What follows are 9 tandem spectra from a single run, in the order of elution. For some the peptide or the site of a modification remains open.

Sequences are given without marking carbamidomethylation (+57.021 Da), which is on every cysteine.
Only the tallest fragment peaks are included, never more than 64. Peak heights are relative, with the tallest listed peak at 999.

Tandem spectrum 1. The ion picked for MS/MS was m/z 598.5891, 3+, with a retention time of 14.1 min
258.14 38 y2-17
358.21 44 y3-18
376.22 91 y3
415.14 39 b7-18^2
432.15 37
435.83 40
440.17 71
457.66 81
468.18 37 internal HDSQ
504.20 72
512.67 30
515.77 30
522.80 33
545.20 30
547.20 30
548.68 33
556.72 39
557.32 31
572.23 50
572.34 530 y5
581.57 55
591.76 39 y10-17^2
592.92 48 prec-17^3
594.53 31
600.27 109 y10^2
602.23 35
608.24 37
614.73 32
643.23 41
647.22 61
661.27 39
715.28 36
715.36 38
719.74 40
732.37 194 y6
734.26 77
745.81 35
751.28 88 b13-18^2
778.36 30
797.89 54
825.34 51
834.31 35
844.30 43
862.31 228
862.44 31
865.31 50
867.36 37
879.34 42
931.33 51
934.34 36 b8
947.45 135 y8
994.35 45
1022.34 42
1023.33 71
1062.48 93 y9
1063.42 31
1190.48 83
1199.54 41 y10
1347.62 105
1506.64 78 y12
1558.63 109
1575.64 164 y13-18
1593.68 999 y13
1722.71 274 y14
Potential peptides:
1. AESCFHDSQCPVTQK, probability 99%

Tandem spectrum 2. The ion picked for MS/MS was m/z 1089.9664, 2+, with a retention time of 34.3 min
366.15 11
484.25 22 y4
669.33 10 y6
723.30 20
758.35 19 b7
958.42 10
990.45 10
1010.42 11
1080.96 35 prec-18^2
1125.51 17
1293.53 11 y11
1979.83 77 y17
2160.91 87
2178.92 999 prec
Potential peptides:
1. QAPNPSYQPM(ox)CGYNAPPDR, probability 90%

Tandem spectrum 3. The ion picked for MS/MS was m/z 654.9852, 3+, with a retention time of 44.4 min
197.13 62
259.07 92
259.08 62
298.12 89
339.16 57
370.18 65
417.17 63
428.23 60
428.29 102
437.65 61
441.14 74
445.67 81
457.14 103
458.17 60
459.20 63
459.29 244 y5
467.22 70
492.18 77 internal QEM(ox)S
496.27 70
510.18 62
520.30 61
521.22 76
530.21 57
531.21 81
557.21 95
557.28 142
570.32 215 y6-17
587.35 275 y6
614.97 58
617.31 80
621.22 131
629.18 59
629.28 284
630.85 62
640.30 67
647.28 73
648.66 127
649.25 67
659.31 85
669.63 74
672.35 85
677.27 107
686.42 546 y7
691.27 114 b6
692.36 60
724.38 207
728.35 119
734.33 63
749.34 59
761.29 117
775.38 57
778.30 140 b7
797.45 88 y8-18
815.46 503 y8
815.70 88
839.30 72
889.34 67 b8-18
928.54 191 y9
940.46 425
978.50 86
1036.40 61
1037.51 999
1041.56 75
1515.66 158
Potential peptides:
1. SQAQEM(ox)SEQLEVQAGALK, probability 90%

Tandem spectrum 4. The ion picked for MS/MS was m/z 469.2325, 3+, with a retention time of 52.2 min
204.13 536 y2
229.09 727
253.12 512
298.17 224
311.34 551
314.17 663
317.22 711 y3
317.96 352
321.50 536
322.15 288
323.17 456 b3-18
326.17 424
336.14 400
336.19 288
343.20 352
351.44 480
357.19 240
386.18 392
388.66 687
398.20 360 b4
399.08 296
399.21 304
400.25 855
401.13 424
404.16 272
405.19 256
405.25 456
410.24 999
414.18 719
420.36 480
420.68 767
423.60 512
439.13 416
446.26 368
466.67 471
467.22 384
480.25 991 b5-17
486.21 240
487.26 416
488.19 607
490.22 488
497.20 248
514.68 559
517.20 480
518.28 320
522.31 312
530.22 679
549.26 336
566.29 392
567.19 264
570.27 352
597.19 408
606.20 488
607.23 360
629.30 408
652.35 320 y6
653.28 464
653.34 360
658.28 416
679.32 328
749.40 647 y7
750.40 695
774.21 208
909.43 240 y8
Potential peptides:
1. DKPGVCPMGFLGK, probability 90%

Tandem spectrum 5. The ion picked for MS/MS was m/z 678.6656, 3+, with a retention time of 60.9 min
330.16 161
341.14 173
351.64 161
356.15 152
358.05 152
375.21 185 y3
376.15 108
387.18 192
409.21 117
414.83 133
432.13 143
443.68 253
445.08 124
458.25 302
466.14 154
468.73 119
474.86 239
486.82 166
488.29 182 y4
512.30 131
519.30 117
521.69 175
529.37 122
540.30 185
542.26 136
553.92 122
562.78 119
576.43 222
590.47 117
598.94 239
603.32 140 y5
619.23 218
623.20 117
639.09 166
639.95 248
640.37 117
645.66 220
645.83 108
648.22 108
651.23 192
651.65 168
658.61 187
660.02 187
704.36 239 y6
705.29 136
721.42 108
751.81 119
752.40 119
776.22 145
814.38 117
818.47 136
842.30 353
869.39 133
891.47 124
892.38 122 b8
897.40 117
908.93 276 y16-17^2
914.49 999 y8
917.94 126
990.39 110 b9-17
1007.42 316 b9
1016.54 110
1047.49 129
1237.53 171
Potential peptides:
1. SISSCDKNDLPITDLPMK, probability 90%

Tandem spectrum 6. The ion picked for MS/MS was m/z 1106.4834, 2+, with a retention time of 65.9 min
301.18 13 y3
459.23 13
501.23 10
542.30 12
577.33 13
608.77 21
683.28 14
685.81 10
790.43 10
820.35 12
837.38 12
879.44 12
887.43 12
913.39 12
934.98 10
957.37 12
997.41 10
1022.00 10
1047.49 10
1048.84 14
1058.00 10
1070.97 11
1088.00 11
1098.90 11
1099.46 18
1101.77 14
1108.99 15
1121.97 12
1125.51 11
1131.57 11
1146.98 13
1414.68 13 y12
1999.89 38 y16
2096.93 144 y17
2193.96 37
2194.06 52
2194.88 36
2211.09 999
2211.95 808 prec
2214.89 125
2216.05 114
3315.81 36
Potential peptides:
1. DPHMMWPYPYSQSQYPGK, probability 60%

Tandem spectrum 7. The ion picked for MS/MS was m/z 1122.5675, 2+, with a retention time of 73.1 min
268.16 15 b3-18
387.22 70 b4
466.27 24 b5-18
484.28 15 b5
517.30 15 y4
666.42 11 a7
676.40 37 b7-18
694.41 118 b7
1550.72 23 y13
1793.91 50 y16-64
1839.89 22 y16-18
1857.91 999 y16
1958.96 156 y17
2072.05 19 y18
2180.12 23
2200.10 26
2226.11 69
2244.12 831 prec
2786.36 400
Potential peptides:
1. ATITPPLPEETDTM(ox)TLEQLK, probability 90%

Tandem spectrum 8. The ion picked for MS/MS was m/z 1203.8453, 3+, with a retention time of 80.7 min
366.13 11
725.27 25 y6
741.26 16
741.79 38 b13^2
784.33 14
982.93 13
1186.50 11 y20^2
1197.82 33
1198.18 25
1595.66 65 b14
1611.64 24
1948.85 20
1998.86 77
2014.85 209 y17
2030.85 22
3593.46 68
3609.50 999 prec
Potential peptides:
1. SGHGQVAFMCYDEIPPSEM(ox)QSYQLLCMDGSR, probability 35%
2. SGHGQVAFMCYDEIPPSEMQSYQLLCM(ox)DGSR, probability 25%
Same sequence; the site is what is uncertain.

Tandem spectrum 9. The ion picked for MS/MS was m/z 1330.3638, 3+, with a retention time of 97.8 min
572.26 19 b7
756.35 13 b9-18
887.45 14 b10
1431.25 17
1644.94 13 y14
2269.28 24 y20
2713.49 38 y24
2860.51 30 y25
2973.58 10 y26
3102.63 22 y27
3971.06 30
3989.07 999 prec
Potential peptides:
1. GTEAAAATTIEIM(ox)PM(ox)SLPDSVILNRPFLVLIVEDTTK, probability 60%

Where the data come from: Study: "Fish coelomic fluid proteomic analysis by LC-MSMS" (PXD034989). Proteins were cut into peptides with trypsin. Run on timsTOF Pro.